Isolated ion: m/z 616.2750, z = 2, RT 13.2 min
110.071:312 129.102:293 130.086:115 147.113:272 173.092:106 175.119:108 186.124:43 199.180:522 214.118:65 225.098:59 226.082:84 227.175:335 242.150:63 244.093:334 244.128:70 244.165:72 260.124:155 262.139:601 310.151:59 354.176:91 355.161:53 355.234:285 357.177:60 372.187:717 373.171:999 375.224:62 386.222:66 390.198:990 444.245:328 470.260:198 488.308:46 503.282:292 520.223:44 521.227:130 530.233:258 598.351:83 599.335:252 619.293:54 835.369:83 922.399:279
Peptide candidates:
  ATHSTDVEEDK [99%]
Modified residues: none | Backbone bonds with an ion: 7 of 10 | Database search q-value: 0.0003 | Specificity: one end was not made by the enzyme | Order taken from the database: A1-T2, T5-D6
Fragment ions:
147.113 y1
262.139 y2
520.223 y4
619.293 y5
835.369 y7
922.399 y8
530.233 y9++
173.092 b2
310.151 b3
129.102 y1-H2O
130.086 y1-NH3
244.128 y2-H2O
373.171 y3-H2O
521.227 y9-H2O++
110.071 imm. H

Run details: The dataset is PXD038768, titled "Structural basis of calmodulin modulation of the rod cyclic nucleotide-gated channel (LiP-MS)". Species: Bos taurus. Sample details: material: rod outer segment membranes. Proteins were proteolysed with trypsin. Note that the data were acquired on Orbitrap Exploris 480 with HCD fragmentation.